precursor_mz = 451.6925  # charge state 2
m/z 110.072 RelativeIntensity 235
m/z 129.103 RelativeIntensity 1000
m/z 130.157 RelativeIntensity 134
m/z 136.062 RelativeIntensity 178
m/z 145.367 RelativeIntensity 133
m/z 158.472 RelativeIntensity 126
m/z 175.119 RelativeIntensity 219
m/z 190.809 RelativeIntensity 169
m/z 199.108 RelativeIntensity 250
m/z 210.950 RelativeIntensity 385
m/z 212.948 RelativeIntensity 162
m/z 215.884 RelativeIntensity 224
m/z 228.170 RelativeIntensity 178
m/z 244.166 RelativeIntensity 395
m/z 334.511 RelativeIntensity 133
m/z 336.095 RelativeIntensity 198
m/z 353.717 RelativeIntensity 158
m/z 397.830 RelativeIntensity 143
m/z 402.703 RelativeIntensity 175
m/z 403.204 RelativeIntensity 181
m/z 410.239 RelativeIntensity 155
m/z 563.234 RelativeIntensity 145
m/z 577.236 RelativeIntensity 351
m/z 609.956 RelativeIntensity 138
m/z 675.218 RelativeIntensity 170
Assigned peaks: -
Best candidate: unknown

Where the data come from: The sample material stems from Homo sapiens. Conditions of this sample: material: cultured cells (cell line). Note that the instrument was Q Exactive HF.